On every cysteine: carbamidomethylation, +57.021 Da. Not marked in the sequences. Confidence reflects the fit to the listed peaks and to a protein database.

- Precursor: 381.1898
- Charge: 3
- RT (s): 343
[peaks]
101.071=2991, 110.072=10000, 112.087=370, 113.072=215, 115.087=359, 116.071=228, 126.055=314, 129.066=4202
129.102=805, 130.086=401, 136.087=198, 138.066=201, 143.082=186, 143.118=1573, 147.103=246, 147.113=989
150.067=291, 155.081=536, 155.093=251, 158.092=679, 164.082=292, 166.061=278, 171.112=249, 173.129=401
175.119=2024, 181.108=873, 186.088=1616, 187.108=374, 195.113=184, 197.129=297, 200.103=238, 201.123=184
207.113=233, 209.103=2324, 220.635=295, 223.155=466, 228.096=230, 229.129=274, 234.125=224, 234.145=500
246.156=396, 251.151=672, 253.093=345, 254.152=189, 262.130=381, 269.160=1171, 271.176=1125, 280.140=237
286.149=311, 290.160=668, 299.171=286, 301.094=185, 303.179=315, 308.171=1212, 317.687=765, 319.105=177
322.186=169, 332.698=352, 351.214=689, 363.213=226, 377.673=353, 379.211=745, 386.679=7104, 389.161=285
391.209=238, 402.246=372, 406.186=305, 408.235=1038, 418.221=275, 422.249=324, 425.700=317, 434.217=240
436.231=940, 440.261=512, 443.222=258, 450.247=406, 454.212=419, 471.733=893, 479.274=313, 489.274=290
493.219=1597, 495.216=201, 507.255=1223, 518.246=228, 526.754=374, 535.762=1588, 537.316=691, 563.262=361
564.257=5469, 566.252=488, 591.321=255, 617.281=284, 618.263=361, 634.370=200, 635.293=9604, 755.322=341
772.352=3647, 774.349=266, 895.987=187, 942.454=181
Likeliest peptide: AGAGLHAASCAR
P(correct): 99%
Modified residues: only the fixed ones; Chemical formula: C45H76N18O15S; Mass error: +1.5 ppm; Explained intensity: 74%; Bond coverage: 11 of 11; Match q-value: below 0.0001; Species: Chlamydomonas reinhardtii; Observed mass: 1140.548 Da; Residues the ladder does not order: none
Peak identities: 110.072 (imm H) | 635.293 (y6) | 386.679 (y7^2+) | 564.257 (y5) | 129.066 (b2) | 772.352 (y7) | 101.071 (a2) | 209.103 (int HA) | 175.119 (y1) | 186.088 (int GAG) | 493.219 (y4) | 535.762 (y11^2+) | 143.118 (int GL-CO) | 507.255 (y10^2+) | 308.171 (int GLH) | 471.733 (y9^2+) | 181.108 (int HA-CO) | 379.211 (int AGLH) | 158.092 (y1-NH3) | 251.151 (int LH) | 223.155 (int LH-CO) | 246.156 (y2) | 526.754 (y11-H2O^2+) | 112.087 (imm R-NH3) | 618.263 (y6-NH3) | 115.087 (int AA-CO) | 377.673 (y7-H2O^2+) | 755.322 (y7-NH3) | 406.186 (y3) | 299.171 (int GAGL) | 389.161 (y3-NH3) | 617.281 (y6-H2O) | 229.129 (y2-NH3) | 443.222 (y8^2+) | 171.112 (int GL) | 434.217 (y8-H2O^2+) | 200.103 (b3) | 280.140 (int HAA) | 143.082 (int AA) | 301.094 (int ASC-H2O) | 942.454 (y9) | 319.105 (int ASC) | 322.186 (int LHA)

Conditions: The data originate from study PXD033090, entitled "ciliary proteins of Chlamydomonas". Sample from Chlamydomonas reinhardtii. The sample: strain: 21gr (CC-1690, mt+); genotype: wild type; material: cilia. The proteins underwent trypsin digestion. Which instrument and fragmentation? Q Exactive HF and HCD.